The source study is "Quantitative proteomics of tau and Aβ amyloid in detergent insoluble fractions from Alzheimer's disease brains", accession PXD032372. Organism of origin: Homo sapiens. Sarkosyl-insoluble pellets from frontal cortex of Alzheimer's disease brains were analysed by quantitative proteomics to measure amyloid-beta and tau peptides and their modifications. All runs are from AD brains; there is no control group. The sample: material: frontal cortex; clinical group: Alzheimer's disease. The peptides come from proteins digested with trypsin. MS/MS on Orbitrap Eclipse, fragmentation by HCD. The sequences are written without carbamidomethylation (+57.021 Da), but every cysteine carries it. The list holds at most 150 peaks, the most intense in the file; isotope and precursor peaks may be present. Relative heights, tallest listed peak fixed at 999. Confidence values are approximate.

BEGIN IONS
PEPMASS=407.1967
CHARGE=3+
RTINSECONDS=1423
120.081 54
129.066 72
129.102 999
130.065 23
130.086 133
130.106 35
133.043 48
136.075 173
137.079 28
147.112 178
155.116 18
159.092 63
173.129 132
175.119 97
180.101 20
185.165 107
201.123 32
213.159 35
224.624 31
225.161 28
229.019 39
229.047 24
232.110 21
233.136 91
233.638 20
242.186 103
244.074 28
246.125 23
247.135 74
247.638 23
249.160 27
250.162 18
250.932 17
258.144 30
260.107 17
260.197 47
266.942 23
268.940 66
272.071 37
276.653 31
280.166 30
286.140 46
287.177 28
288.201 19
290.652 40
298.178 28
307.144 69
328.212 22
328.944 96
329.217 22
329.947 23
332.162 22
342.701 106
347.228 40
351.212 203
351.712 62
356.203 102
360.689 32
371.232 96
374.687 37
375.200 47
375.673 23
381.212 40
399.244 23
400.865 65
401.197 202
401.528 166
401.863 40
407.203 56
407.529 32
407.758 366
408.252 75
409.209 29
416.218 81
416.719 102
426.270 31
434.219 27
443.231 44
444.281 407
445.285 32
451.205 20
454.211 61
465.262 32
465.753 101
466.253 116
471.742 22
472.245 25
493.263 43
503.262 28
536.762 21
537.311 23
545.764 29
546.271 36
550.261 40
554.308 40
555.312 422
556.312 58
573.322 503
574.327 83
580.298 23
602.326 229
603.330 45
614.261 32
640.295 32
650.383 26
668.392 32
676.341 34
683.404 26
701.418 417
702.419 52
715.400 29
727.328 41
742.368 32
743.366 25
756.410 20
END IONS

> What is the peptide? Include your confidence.
RAQHSWFCK
Confidence: high
Lower-ranked matches: n/a

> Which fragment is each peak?
120.081 imm. F, 129.102 y1-H2O, 130.086 y1-NH3, 130.106 y1-H2O isotope, 133.043 imm. C(cam), 147.112 y1, 159.092 imm. W, 247.135 b4(2+), 247.638 b4(2+) isotope, 290.652 b5(2+), 307.144 y2, 328.212 a3, 356.203 b3, 374.687 b6-H2O(2+), 401.197 precursor-H2O(3+), 401.528 precursor-H2O(3+) isotope, 401.863 precursor-H2O(3+) 2nd isotope, 454.211 y3, 493.263 b4, 580.298 b5, 640.295 y4, 727.328 y5
Probable second peptide in the scan: LKEPSLK, 2+, precursor 407.75. Ions: 242.186 b2, 260.197 y2, 347.228 y3, 371.232 b3, 444.281 y4, 555.312 b5, 573.322 y5, 701.418 y6